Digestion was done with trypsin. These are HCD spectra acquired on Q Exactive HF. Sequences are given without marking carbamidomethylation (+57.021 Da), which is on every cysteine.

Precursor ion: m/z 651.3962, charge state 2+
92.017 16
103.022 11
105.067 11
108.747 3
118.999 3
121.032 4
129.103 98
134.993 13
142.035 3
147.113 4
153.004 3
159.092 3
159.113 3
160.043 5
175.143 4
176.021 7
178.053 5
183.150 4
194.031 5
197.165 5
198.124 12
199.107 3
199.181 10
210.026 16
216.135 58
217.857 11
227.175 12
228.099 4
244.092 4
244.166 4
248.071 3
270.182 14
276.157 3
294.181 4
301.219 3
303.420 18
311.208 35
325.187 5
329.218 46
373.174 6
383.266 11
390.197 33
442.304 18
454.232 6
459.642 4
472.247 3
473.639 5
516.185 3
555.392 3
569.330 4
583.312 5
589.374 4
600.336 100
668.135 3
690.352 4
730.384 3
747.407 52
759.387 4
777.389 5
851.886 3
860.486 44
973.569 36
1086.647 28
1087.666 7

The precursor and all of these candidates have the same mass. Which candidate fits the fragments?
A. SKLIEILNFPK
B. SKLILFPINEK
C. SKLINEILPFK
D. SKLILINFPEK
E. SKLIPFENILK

B = SKLILFPINEK.

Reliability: secure, 99%
What each peak is:
147.113 → y1
276.157 → y2
390.197 → y3
600.336 → y5
747.407 → y6
860.486 → y7
973.569 → y8
1086.647 → y9
216.135 → b2
329.218 → b3
442.304 → b4
555.392 → b5
129.103 → y1-H2O
373.174 → y3-NH3
583.312 → y5-NH3
730.384 → y6-NH3
198.124 → b2-H2O
199.107 → b2-NH3
311.208 → b3-H2O
569.330 → b10-H2O++
301.219 → a3
199.181 → internal LI-CO
227.175 → internal LI
244.092 → internal NE
325.187 → internal PIN
454.232 → internal PINE